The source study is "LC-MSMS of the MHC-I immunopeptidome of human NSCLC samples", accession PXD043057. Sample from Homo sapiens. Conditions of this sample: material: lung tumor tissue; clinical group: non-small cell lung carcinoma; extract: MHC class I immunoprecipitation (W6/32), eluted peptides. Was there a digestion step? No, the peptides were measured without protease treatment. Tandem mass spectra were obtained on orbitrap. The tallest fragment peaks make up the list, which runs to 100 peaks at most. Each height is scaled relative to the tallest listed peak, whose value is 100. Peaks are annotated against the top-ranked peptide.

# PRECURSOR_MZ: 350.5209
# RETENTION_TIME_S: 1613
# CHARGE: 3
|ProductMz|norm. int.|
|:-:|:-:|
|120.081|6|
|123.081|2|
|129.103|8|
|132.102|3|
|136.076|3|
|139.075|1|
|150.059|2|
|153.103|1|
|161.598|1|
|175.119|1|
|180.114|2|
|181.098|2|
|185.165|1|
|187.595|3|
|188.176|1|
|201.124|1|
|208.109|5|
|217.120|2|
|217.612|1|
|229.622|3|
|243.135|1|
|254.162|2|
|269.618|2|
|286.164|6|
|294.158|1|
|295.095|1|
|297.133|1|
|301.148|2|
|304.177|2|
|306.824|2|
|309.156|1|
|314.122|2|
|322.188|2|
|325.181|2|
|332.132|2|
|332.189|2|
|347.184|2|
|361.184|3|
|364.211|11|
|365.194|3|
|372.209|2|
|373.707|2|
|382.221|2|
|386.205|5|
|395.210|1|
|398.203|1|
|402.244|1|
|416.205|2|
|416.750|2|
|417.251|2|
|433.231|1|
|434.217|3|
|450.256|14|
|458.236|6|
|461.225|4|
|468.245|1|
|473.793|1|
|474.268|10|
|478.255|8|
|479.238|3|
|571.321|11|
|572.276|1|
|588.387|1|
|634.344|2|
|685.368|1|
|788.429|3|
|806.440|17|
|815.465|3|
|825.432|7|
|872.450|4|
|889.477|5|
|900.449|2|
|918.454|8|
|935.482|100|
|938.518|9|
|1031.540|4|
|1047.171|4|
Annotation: 132.102 y1 | 417.251 y3 | 474.268 y4 | 571.321 y5 | 286.164 y5^2 | 685.368 y6 | 938.518 y8 | 365.194 b3 | 479.238 b4 | 395.210 b7^2 | 918.454 b8 | 243.135 y2-18 | 347.184 b3-18 | 461.225 b4-18 | 386.205 b7-18^2 | 900.449 b8-18 | 181.098 a2
Match: (pyro)-QPRNPGREL
Match confidence: 99%
Calculated monoisotopic mass: 1048.5414 Da; Intensity explained: 21%; Cleavages seen: 7 of 8; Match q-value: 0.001; Observed mass: 1048.541 Da